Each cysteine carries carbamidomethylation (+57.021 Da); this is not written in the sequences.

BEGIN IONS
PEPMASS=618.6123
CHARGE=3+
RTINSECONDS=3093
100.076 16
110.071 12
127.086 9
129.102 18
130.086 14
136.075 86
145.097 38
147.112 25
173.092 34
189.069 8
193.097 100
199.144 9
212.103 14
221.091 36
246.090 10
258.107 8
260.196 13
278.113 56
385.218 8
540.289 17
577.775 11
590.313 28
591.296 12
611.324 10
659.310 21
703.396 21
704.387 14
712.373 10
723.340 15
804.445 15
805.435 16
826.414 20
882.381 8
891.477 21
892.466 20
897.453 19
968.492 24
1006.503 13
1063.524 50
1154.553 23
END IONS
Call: YGMGQYGEAANTAHQQK
How sure: 0.99
Runners-up: n/a
Elemental formula: C78H116N24O27S; Theoretical neutral mass: 1852.8162 Da; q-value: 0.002; Peptide ends: one end was not made by the enzyme; Order not shown by the fragments: Y1-G2, M3-G4, G7-E8, H14-Q16
Peaks accounted for: 147.112: y1, 540.289: y4, 611.324: y5, 712.373: y6, 826.414: y7, 897.453: y8, 968.492: y9, 1154.553: y11, 577.775: y11++, 659.310: y12++, 723.340: y13++, 221.091: b2, 129.102: y1-H2O, 130.086: y1-NH3, 385.218: y3-H2O, 193.097: a2, 145.097: TA-CO internal, 173.092: TA internal, 189.069: GM internal, 246.090: GMG internal, 258.107: GEA internal, 110.071: Imm-H, 136.075: Imm-Y

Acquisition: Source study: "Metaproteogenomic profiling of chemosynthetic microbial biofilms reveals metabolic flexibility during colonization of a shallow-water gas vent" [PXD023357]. Conditions of this sample: organism: microbial mat metagenome (Epsilon- and Gammaproteobacteria); material: filamentous microbial biofilm; setting: shallow-water marine gas vent, about 3 m depth; extract: total protein, Laemmli buffer and urea, in-gel trypsin digest; method: label-free nanoLC-MS/MS, C18, Q Exactive HF, data-dependent acquisition. Protein cleavage by trypsin.